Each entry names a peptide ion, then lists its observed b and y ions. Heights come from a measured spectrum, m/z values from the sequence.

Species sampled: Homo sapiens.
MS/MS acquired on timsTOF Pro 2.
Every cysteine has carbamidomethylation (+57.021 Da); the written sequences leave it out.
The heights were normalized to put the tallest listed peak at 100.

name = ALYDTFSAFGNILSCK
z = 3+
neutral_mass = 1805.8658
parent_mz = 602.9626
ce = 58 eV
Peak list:
307.143, 70 [y(2)]
394.175, 100 [y(3)]
507.260, 42 [y(4)]
620.344, 65 [y(5)]
791.408, 49 [y(7)]
869.404, 45 [b(8)]
938.476, 31 [y(8)]
1009.514, 87 [y(9)]
END

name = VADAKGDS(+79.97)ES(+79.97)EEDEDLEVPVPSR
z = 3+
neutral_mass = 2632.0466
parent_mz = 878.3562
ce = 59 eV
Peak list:
243.140, 12 [b(5) 2+]
262.151, 7 [y(2)]
278.166, 4 [y(5) 2+]
286.140, 12 [b(3)]
357.177, 11 [b(4)]
359.204, 53 [y(3)]
458.272, 7 [y(4)]
485.272, 8 [b(5)]
542.293, 16 [b(6)]
555.325, 100 [y(5)]
654.393, 32 [y(6)]
657.320, 14 [b(7)]
747.240, 13 [b(13) 2+]
757.354, 5 [y(13) 2+]
783.436, 47 [y(7)]
811.761, 8 [b(14) 2+]
869.274, 25 [b(15) 2+]
896.520, 28 [y(8)]
905.375, 9 [y(15) 2+]
925.816, 9 [b(16) 2+]
953.361, 18 [b(9)]
990.338, 9 [b(17) 2+]
1011.547, 11 [y(9)]
1039.872, 10 [b(18) 2+]
1120.359, 9 [b(10)]
1140.589, 7 [y(10)]
1174.464, 12 [y(20) 2+]
1249.402, 5 [b(11)]
1255.616, 2 [y(11)]
1378.445, 6 [b(12)]
1493.472, 3 [b(13)]
1622.514, 3 [b(14)]
1737.541, 5 [b(15)]
END

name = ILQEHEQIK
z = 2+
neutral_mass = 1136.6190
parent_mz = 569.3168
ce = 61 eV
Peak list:
227.175, 24 [b(2)]
260.197, 100 [y(2)]
355.234, 31 [b(3)]
388.255, 62 [y(3)]
484.277, 23 [b(4)]
517.298, 90 [y(4)]
621.336, 25 [b(5)]
654.357, 73 [y(5)]
750.378, 60 [b(6)]
783.400, 39 [y(6)]
878.437, 79 [b(7)]
911.458, 38 [y(7)]
1024.542, 39 [y(8)]
END

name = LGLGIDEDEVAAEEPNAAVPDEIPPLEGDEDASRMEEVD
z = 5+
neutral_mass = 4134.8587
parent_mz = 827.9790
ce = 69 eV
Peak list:
171.113, 78 [b(2)]
284.197, 63 [b(3)]
341.218, 60 [b(4)]
433.190, 68 [y(7) 2+]
454.302, 19 [b(5)]
526.222, 48 [y(9) 2+]
569.329, 62 [b(6)]
648.256, 60 [y(11) 2+]
698.372, 31 [b(7)]
778.340, 35 [y(6)]
813.399, 8 [b(8)]
846.357, 59 [y(15) 2+]
865.372, 55 [y(7)]
894.883, 100 [y(16) 2+]
936.409, 18 [y(8)]
942.441, 82 [b(9)]
1051.436, 42 [y(9)]
1112.547, 45 [b(11)]
1121.986, 42 [y(20) 2+]
1180.479, 44 [y(10)]
1183.584, 25 [b(12)]
1312.627, 8 [b(13)]
1352.527, 26 [y(12)]
1441.669, 55 [b(14)]
1481.570, 16 [y(13)]
1594.654, 54 [y(14)]
1691.707, 22 [y(15)]
1723.802, 8 [b(17)]
END

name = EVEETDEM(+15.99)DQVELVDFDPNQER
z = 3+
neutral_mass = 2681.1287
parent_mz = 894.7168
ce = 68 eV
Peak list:
229.118, 23 [b(2)]
304.162, 18 [y(2)]
322.162, 18 [y(5) 2+]
358.161, 28 [b(3)]
432.220, 24 [y(3)]
487.203, 15 [b(4)]
546.263, 12 [y(4)]
560.257, 14 [y(9) 2+]
588.251, 7 [b(5)]
643.316, 100 [y(5)]
681.320, 9 [y(11) 2+]
703.278, 10 [b(6)]
758.343, 13 [y(6)]
832.321, 27 [b(7)]
905.411, 20 [y(7)]
979.356, 2 [b(8)]
990.436, 13 [y(16) 2+]
1020.438, 31 [y(8)]
1094.383, 13 [b(9)]
1119.506, 20 [y(9)]
1222.442, 12 [b(10)]
1232.591, 18 [y(10)]
1321.510, 13 [b(11)]
1361.633, 5 [y(11)]
1450.553, 9 [b(12)]
1460.702, 13 [y(12)]
1588.760, 3 [y(13)]
END

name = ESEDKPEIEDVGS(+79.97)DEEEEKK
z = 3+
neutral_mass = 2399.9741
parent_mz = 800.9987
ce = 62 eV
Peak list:
217.082, 72 [b(2)]
267.150, 18 [y(4) 2+]
275.208, 75 [y(2)]
346.124, 31 [b(3)]
396.193, 20 [y(6) 2+]
404.250, 39 [y(3)]
408.175, 10 [b(7) 2+]
453.706, 18 [y(7) 2+]
461.151, 26 [b(4)]
464.717, 21 [b(8) 2+]
529.238, 14 [b(9) 2+]
533.293, 58 [y(4)]
537.205, 23 [y(8) 2+]
565.716, 13 [y(9) 2+]
586.751, 26 [b(10) 2+]
589.246, 46 [b(5)]
615.250, 18 [y(10) 2+]
662.336, 58 [y(5)]
672.764, 20 [y(11) 2+]
686.299, 26 [b(6)]
737.285, 14 [y(12) 2+]
748.295, 22 [b(13) 2+]
791.378, 54 [y(6)]
793.827, 22 [y(13) 2+]
815.342, 23 [b(7)]
858.348, 19 [y(14) 2+]
870.330, 15 [b(15) 2+]
906.405, 34 [y(7)]
906.875, 24 [y(15) 2+]
928.426, 38 [b(8)]
970.922, 11 [y(16) 2+]
1028.436, 13 [y(17) 2+]
1057.468, 17 [b(9)]
1073.403, 27 [y(8)]
1127.942, 2 [b(19) 2+]
1130.425, 24 [y(9)]
1136.473, 16 [y(19) 2+]
1172.495, 100 [b(10)]
1229.493, 18 [y(10)]
1271.564, 13 [b(11)]
1328.585, 12 [b(12)]
1344.520, 15 [y(11)]
1473.563, 2 [y(12)]
1586.647, 12 [y(13)]
1715.689, 10 [y(14)]
1812.742, 5 [y(15)]
1868.696, 7 [b(16)]
END

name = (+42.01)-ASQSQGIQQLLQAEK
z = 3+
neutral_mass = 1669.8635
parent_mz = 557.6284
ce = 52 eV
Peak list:
347.193, 97 [y(3)]
416.178, 77 [b(4)]
475.251, 100 [y(4)]
564.325, 56 [y(10) 2+]
588.335, 87 [y(5)]
701.419, 62 [y(6)]
829.478, 89 [y(7)]
957.536, 84 [y(8)]
1127.642, 59 [y(10)]
END

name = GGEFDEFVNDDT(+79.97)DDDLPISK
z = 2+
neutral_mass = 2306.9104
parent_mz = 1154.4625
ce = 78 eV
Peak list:
234.145, 84 [y(2)]
244.093, 79 [b(3)]
347.229, 58 [y(3)]
444.282, 79 [y(4)]
506.188, 34 [b(5)]
557.366, 61 [y(5)]
635.231, 54 [b(6)]
672.393, 63 [y(6)]
782.299, 52 [b(7)]
787.420, 100 [y(7)]
881.368, 43 [b(8)]
902.447, 59 [y(8)]
1083.461, 10 [y(9)]
1406.478, 34 [b(12)]
1427.557, 41 [y(12)]
1526.626, 51 [y(13)]
1673.694, 10 [y(14)]
1751.559, 38 [b(15)]
1802.737, 30 [y(15)]
END

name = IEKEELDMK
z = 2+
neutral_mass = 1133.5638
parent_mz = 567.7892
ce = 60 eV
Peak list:
243.134, 33 [b(2)]
278.153, 100 [y(2)]
371.229, 25 [b(3)]
393.180, 52 [y(3)]
500.271, 26 [b(4)]
506.264, 54 [y(4)]
629.314, 18 [b(5)]
635.307, 54 [y(5)]
764.349, 51 [y(6)]
857.425, 17 [b(7)]
892.444, 19 [y(7)]
1021.487, 23 [y(8)]
END

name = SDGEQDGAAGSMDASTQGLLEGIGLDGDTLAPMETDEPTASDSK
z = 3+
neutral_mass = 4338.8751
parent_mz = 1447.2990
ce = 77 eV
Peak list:
349.172, 32 [y(3)]
389.130, 86 [b(4)]
436.204, 68 [y(4)]
475.209, 45 [y(9) 2+]
517.189, 71 [b(5)]
704.301, 85 [y(13) 2+]
705.341, 100 [y(7)]
739.819, 95 [y(14) 2+]
760.274, 44 [b(8)]
831.312, 58 [b(9)]
834.384, 74 [y(8)]
846.885, 81 [y(16) 2+]
888.333, 21 [b(10)]
904.399, 38 [y(17) 2+]
949.411, 60 [y(9)]
975.365, 27 [b(11)]
1050.459, 13 [y(10)]
1075.476, 76 [y(21) 2+]
1179.501, 51 [y(11)]
1225.050, 65 [y(24) 2+]
1281.592, 54 [y(25) 2+]
1292.470, 71 [b(14)]
1366.645, 64 [y(27) 2+]
1407.594, 42 [y(13)]
1478.632, 13 [y(14)]
1480.549, 11 [b(16)]
1591.716, 32 [y(15)]
1608.608, 52 [b(17)]
1692.763, 45 [y(16)]
1778.713, 34 [b(19)]
1864.812, 28 [y(18)]
END